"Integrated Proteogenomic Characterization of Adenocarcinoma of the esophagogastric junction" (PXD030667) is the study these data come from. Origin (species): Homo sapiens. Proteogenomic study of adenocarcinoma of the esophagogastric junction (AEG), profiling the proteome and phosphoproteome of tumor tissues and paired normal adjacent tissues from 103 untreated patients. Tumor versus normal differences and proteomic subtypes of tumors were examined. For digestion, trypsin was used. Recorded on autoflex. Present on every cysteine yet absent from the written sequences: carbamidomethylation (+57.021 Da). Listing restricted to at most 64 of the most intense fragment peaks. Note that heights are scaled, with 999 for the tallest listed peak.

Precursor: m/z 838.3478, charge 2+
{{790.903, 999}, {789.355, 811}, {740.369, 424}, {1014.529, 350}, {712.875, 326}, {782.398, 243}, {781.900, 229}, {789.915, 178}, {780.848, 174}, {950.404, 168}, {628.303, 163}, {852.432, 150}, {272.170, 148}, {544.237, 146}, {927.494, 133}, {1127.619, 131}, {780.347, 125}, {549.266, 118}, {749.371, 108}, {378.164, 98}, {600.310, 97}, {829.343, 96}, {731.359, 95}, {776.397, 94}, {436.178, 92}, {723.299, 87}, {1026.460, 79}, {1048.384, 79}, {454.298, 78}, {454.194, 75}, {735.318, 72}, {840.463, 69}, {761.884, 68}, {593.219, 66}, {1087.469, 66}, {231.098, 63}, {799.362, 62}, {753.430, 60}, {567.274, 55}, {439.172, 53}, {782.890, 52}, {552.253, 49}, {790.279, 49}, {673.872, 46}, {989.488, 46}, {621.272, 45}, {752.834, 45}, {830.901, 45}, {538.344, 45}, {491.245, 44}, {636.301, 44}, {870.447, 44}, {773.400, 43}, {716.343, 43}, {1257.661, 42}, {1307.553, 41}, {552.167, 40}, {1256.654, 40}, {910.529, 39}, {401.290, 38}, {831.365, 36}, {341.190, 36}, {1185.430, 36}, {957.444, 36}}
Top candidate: TEFLHSQNS[Phospho]LS[Phospho]PR
Probability: 0.95
Other possibilities: none in contention
Mods: phosphorylation on S9 and phosphorylation on S11
Chemical formula: C65H104N20O28P2
Monoisotopic mass: 1674.6804 Da
Intensity explained: 33%
Cleavages seen: 8 of 12
From protein: Signal-induced proliferation-associated protein 1 (SIPA1, Q96FS4)
Residues: 829-841
Protein's organism: Homo sapiens
Assignments: 231.098 [b2]; 272.170 [y2]; 341.190 [y3-H3PO4]; 378.164 [b3]; 439.172 [y3]; 491.245 [b4]; 544.237 [y9-H3PO4++]; 552.253 [y4]; 593.219 [y9++]; 600.310 [a5]; 621.272 [y5-H3PO4]; 628.303 [b5]; 723.299 [y11++]; 735.318 [y6-H3PO4]; 789.355 [p-H3PO4++]; 829.343 [p-H2O++]; 950.404 [y8-H3PO4]; 957.444 [b8]; 1026.460 [b9-H3PO4]; 1048.384 [y8]; 1087.469 [y9-H3PO4]; 1185.430 [y9]